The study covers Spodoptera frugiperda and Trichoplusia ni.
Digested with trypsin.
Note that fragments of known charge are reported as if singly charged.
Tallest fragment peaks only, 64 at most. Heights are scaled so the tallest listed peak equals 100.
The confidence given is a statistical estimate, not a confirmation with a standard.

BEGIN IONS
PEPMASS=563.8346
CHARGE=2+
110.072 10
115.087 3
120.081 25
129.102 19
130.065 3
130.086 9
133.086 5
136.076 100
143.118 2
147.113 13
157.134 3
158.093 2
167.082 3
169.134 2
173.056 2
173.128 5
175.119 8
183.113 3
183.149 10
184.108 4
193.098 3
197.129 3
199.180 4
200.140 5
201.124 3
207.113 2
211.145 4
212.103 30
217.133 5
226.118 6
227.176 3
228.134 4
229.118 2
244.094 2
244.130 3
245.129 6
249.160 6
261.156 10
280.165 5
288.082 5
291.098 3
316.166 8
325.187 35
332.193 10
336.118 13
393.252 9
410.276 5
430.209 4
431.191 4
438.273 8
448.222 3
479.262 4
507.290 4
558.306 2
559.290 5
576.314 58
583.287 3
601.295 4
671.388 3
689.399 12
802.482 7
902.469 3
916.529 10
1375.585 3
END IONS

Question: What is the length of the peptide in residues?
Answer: 10 residues.

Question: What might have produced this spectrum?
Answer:
#1 IPNLLPFANK (near certain, 99%)

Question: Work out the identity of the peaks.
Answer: 147.113 is y1 | 261.156 is y2 | 332.193 is y3 | 479.262 is y4 | 576.314 is y5 | 689.399 is y6 | 802.482 is y7 | 916.529 is y8 | 507.290 is y9(2+) | 211.145 is b2 | 325.187 is b3 | 438.273 is b4 | 129.102 is y1-18 | 130.086 is y1-17 | 244.130 is y2-17 | 559.290 is y5-17 | 183.149 is a2 | 410.276 is a4 | 184.108 is int PN-28 | 199.180 is int LL-28 | 200.140 is int NL-28 | 212.103 is int PN | 217.133 is int PF-28 | 227.176 is int LL | 228.134 is int NL | 245.129 is int PF | 316.166 is int PFA | 430.209 is int PFAN | 120.081 is immonium F

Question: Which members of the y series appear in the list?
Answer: y1, y2, y3, y4, y5, y6, y7, y8 and y9.

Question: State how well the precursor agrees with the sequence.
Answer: Referenced to the computed m/z of 563.8346, the error is 0.0 ppm.